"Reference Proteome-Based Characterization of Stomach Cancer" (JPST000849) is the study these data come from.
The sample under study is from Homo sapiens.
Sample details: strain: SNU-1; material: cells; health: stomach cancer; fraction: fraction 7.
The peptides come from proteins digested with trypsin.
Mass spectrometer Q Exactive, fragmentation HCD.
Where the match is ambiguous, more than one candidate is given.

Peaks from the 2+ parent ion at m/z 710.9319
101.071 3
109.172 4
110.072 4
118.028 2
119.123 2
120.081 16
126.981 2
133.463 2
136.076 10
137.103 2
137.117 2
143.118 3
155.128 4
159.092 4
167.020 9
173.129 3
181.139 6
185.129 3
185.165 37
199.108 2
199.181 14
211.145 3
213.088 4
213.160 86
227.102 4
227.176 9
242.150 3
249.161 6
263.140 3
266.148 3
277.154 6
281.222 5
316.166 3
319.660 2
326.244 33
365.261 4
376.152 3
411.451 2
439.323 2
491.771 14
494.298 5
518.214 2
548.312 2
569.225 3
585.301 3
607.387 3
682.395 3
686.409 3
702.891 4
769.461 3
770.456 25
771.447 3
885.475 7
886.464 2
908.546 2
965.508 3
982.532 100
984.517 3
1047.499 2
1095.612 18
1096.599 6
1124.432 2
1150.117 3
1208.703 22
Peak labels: 181.139 -> y1 +R(+6.02); 365.261 -> y3 +IA; 494.298 -> y4 +E; 607.387 -> y5 +L; 770.456 -> y6 +Y; 885.475 -> y7 +D; 982.532 -> y8 +P; 491.771 -> y8++; 1095.612 -> y9 +L; 548.312 -> y9++; 1208.703 -> y10 +I; 213.160 -> b2 +IV; 326.244 -> b3 +I; 439.323 -> b4 +L; 965.508 -> y8-NH3; 185.165 -> a2; 185.129 -> internal IA; 199.181 -> internal IL-CO; 211.145 -> internal LP; 213.088 -> internal PD; 227.176 -> internal IL; 249.161 -> internal YL-CO; 277.154 -> internal YL; 376.152 -> internal PDY; 136.076 -> Y immonium
Peptide candidates:
1) IVILPDYLEIAR(+6.02) (prob. 99%)
Molecular formula: C61[13C]6H111N15O18 | Precursor error: +4.2 ppm | Bonds covered: 9 of 11 | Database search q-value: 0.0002 | Source protein: Ubiquitin carboxyl-terminal hydrolase 5 (USP5, P45974) | Protein positions: 122-133 | Taxon: Homo sapiens